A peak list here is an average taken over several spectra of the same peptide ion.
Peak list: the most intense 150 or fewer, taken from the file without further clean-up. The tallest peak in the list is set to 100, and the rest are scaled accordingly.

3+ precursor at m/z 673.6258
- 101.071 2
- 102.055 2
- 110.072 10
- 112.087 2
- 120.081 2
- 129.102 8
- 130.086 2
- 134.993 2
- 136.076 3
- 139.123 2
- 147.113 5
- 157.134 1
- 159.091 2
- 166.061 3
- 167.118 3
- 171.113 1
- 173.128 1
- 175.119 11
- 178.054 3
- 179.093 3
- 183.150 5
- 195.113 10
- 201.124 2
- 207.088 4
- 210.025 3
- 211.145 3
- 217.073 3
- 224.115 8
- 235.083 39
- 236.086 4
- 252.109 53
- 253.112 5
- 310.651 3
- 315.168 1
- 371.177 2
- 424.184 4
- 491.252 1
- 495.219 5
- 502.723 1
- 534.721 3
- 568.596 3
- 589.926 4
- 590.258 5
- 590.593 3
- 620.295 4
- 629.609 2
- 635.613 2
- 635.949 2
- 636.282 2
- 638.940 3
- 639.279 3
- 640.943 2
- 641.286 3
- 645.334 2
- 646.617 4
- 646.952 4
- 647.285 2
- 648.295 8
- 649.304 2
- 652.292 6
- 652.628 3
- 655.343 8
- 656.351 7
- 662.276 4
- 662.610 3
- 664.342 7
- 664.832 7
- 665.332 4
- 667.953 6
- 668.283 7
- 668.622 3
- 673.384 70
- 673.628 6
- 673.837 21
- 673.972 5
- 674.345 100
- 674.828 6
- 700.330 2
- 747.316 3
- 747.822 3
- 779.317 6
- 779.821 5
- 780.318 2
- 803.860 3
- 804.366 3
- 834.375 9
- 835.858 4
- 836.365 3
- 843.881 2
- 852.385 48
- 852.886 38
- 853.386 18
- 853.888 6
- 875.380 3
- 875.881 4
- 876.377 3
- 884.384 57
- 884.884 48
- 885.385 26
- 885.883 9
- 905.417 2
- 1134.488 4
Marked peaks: y1 +R = 175.119; y3 +C[Carbamidomethyl]R = 491.252; y4 +E = 620.295; y4^2 = 310.651; y7^2 +WM[Oxidation]D = 534.721; y11^2 = 779.317; y12^2 +I = 835.858; y13^2 +P = 884.384; y13^3 = 589.926; y14^3 +H = 635.613; b2 +NH = 252.109; y7-CH4SO^2 = 502.723; y11-CH4SO^2 = 747.316; y12-CH4SO^2 = 803.860; y13-CH4SO^2 = 852.385; y13-H2O^2 = 875.380; b2-NH3 = 235.083; a2 = 224.115; p-CH4SO^3 = 652.292; p-NH3^3 = 667.953; p^3 = 673.628; int(VT-CO) = 173.128; int(PI-CO) = 183.150; int(VT) = 201.124; int(PI) = 211.145; int(PIC[Carbamidomethyl]) = 371.177; int(PIC[Carbamidomethyl]VTE) = 700.330; immonium E = 102.055; immonium H = 110.072; immonium R-NH3 = 112.087; immonium W = 159.091; b2-NH3+i = 236.086; b2+i = 253.112; y13^3+i = 590.258; y13^3+2i = 590.593; y14^3+i = 635.949; y14^3+2i = 636.282; p-CH4SO^3+i = 652.628; p-NH3^3+i = 668.283; p-NH3^3+2i = 668.622; p^3+i = 673.972; y11-CH4SO^2+i = 747.822; y11^2+i = 779.821; y11^2+2i = 780.318; y12-CH4SO^2+i = 804.366; y12^2+i = 836.365; y13-CH4SO^2+i = 852.886; y13-CH4SO^2+2i = 853.386; y13-CH4SO^2+3i = 853.888; y13-H2O^2+i = 875.881; y13-H2O^2+2i = 876.377; y13^2+i = 884.884; y13^2+2i = 885.385; y13^2+3i = 885.883
First choice: NHPIC[Carbamidomethyl]VTEWM[Oxidation]DEC[Carbamidomethyl]RR (0.99)
PTMs: carbamidomethylation on C5, oxidation on M10 and carbamidomethylation on C13
Chemical formula: C82H127N27O27S3
Calculated mass: 2017.8557 Da
Matched intensity: 58%
Backbone bonds with an ion: 8 of 14

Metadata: Derived from Escherichia coli. Fragmentation by HCD.